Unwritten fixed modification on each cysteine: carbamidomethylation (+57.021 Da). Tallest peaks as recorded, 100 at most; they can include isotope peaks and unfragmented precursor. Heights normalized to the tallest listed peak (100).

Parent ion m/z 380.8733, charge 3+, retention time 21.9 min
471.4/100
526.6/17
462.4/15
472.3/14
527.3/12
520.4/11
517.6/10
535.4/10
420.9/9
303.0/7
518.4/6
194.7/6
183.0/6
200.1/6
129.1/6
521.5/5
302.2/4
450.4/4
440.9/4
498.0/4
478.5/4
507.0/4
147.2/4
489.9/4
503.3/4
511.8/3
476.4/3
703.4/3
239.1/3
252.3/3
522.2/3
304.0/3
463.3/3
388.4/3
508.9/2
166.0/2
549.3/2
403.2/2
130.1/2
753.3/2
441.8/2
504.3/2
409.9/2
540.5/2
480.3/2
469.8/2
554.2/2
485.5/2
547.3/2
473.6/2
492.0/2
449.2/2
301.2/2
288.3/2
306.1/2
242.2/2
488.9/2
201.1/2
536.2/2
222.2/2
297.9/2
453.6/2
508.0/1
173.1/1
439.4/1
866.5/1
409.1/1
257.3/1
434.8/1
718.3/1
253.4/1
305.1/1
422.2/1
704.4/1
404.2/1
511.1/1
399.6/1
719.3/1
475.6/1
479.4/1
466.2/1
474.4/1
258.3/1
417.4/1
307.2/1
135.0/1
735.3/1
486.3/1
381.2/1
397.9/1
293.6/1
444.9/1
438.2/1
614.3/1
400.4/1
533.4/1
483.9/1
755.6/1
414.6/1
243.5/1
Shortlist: {"AQTHAEDLKK": "firm"}
Modified residues: none
Chemical formula: C48H81N15O17
Precursor error: +4.0 ppm
Explained intensity: 45%
Protein match: ATP synthase subunit b (atpF, Q6MGM3)
Position in protein: 107-116
Observed mass: 1139.598 Da
Order not fixed by the main ion series: A5-E6, L8-K9
Interpreted peaks:
- 147.2: y1 +K
- 388.4: y3 +LK
- 503.3: y4 +D
- 703.4: y6 +AE
- 420.9: y7++ +H
- 471.4: y8++ +T
- 535.4: y9++ +Q
- 200.1: b2 +AQ
- 753.3: b7
- 462.4: y8-H2O++
- 183.0: b2-NH3
- 526.6: y9-H2O++ or y9-NH3++
- 704.4: y6 iso1

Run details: Conditions of this sample: organism: Bdellovibrio bacteriovorus; material: cells; extract: sucrose gradient top fraction (soluble cytosolic proteins); method: LTQ Orbitrap Velos, CID, 120 min stepped gradient. Digest: trypsin. Acquired with CID fragmentation. Fragment tolerance: 0.5 m/z.